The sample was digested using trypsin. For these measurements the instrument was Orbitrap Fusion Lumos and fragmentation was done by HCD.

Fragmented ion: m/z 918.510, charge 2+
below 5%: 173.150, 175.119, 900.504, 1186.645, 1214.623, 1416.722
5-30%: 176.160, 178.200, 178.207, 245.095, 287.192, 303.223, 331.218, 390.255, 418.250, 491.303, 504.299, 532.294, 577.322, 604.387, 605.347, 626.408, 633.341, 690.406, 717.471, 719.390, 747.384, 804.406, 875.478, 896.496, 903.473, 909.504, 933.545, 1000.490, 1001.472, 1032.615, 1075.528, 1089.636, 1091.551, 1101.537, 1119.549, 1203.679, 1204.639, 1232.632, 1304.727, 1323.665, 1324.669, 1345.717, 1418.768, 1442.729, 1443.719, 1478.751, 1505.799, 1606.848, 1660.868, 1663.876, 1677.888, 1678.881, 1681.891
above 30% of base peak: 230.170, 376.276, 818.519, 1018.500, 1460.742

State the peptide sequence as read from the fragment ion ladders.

Charge 2+ and m/z 918.510 put the neutral mass of the precursor at 1835.005 Da.

Reading the y ions from the C-terminus, with water plus a proton (19.018) as the start:
y1 376.276: +357.258 = K(+229.16)
y2 491.303: +115.027 = D
y3 604.387: +113.084 = L/I
y4 717.471: +113.084 = L/I
y5 818.519: +101.048 = T
y6 933.545: +115.026 = D
y7 1032.615: +99.070 = V
y8 1089.636: +57.021 = G
y9 1203.679: +114.043 = N
y10 1304.727: +101.048 = T
y11 1418.768: +114.041 = N
y12 1505.799: +87.031 = S
From the end of the y ladder to the whole peptide (MH+): 330.21 = T with the terminal +229.16

b ladder as read from the N-terminus, with a proton (1.007) as the base:
b1 331.218: +330.211 = T with the terminal +229.16
b2 418.250: +87.032 = S
b3 532.294: +114.044 = N
b4 633.341: +101.047 = T
b5 747.384: +114.043 = N
b6 804.406: +57.022 = G
b7 903.473: +99.067 = V
b8 1018.500: +115.027 = D
b9 1119.549: +101.049 = T
b10 1232.632: +113.083 = L/I
b11 1345.717: +113.085 = L/I
b12 1460.742: +115.025 = D
MH+ less water exceeds the last b ion by 357.26, corresponding to K(+229.16)

Sequence matched: (tmt)-TSNTNGVDTILDK(tmt) (theoretical mass 1835.004 Da). The masses do not tell L from I, so that choice is not read from the ladders.

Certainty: confident
Ions assigned: {"tag ion": 230.170, "a1+": 303.223, "b1+": 331.218, "y1+": 376.276, "a2+": 390.255, "b2+": 418.250, "y2+": 491.303, "a3+": 504.299, "b3+": 532.294, "y3+": 604.387, "a4+": 605.347, "b4+": 633.341, "y4+": 717.471, "a5+": 719.390, "b5+": 747.384, "b6+": 804.406, "y5+": 818.519, "a7+": 875.478, "b7+": 903.473, "precursor-H2O++": 909.504, "y6+": 933.545, "b8-H2O+": 1000.490, "b8-NH3+": 1001.472, "b8+": 1018.500, "y7+": 1032.615, "y8+": 1089.636, "a9+": 1091.551, "b9-H2O+": 1101.537, "b9+": 1119.549, "y9-NH3+": 1186.645, "y9+": 1203.679, "a10+": 1204.639, "b10-H2O+": 1214.623, "b10+": 1232.632, "y10+": 1304.727, "b11+": 1345.717, "y11+": 1418.768, "b12-H2O+": 1442.729, "b12-NH3+": 1443.719, "b12+": 1460.742, "y12+": 1505.799}